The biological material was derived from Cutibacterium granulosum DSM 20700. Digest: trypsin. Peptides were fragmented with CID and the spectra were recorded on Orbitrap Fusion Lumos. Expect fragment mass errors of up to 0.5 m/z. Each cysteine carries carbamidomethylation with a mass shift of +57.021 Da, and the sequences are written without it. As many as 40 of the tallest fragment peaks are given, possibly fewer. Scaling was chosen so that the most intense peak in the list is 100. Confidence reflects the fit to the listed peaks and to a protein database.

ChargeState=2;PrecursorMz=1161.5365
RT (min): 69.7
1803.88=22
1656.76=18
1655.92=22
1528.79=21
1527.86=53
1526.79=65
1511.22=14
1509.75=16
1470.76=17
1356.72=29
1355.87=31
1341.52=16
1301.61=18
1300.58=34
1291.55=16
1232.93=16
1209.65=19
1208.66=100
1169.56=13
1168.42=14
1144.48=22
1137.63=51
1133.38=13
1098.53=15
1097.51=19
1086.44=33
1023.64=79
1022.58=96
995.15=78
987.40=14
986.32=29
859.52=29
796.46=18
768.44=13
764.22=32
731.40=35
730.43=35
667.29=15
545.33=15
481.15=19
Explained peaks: 545.33 -> y4, 667.29 -> b4, 730.43 -> y6, 764.22 -> y13++, 768.44 -> a5, 796.46 -> b5, 859.52 -> y7, 995.15 -> y16++, 1022.58 -> y8, 1023.64 -> y8 isotope, 1097.51 -> b8-NH3, 1098.53 -> b8-NH3 isotope, 1137.63 -> y9, 1208.66 -> y10, 1209.65 -> y10 isotope, 1300.58 -> b10, 1301.61 -> b10 isotope, 1355.87 -> y11, 1356.72 -> y11 isotope, 1509.75 -> y13-NH3, 1526.79 -> y13, 1527.86 -> y13 isotope, 1655.92 -> y14, 1656.76 -> y14 isotope
Suggested sequence: WFWFEGNFADYEANKIER [confident]
Modified residues: none; Theoretical neutral mass: 2321.0542 Da; Share of listed intensity explained: 74%; Bonds covered: 10 of 17; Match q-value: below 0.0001; Source protein: Energy-dependent translational throttle protein EttA (ettA, U1F9B2); Neutral mass: 2321.058 Da; Order not fixed by the main ion series: W1-F2, W3-F4, G6-N7, A13-N14, K15-R18